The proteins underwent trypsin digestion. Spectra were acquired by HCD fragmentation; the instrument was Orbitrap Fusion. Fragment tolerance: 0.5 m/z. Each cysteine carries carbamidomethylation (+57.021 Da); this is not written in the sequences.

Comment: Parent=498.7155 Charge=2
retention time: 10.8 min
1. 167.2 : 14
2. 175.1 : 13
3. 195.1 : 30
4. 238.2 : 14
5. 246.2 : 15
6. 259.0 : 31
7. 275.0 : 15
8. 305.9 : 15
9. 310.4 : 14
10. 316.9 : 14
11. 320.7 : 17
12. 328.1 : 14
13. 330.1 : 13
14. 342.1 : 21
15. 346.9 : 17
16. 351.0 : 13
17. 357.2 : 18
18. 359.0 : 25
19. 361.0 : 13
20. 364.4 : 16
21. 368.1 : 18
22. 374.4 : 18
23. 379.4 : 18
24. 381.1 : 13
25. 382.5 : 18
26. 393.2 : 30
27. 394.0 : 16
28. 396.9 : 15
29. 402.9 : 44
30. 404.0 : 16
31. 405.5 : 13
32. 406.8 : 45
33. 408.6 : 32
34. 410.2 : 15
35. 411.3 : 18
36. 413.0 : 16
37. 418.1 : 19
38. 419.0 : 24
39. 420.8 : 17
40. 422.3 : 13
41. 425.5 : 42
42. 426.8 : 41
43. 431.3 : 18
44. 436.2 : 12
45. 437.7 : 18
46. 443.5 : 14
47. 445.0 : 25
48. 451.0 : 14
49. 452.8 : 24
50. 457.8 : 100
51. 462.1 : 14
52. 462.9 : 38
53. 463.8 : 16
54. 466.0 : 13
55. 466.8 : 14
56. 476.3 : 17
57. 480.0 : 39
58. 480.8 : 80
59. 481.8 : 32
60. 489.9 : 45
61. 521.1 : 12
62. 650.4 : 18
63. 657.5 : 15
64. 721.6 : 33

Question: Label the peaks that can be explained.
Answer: 175.1 y1+, 246.2 y2+, 259.0 b2-NH3+, 330.1 b3-NH3+, 476.3 b4+, 489.9 precursor-H2O++, 521.1 y4+, 650.4 y5+, 721.6 y6+

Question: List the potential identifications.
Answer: QM(ox)AEM(ox)QAR (prob. 98%)

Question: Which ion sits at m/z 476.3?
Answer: The signal at m/z 476.3 corresponds to b4+, namely the first 4 residues (QMAE), charge 1+.

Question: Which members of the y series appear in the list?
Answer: y1, y2, y4, y5 and y6.